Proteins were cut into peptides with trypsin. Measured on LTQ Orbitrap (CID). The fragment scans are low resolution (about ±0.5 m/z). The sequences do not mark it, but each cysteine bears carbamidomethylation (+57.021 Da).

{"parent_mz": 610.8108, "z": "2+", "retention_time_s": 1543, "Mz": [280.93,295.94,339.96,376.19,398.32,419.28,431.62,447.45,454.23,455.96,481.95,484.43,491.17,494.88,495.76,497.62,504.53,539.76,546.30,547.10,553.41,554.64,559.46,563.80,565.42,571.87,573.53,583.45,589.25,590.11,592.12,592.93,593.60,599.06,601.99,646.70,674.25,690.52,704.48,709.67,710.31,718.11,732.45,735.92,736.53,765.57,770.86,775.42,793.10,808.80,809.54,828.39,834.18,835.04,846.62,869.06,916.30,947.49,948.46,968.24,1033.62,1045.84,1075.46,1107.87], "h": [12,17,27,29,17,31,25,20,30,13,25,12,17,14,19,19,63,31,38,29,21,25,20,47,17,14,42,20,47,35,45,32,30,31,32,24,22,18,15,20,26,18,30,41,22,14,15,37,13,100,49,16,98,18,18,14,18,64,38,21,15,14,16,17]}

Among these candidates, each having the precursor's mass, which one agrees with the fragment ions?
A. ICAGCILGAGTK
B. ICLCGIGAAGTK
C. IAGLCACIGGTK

B - ICLCGIGAAGTK. The b and y ion matches total 6 for A, 10 for B and 3 for C.

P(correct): 99%
Fragment matches:
376.19 → y4+
447.45 → y5+
504.53 → y6+
674.25 → y8+
834.18 → y9+
947.49 → y10+
916.30 → b9+
601.99 → p-H2O++
835.04 → y9+ isotope
948.46 → y10+ isotope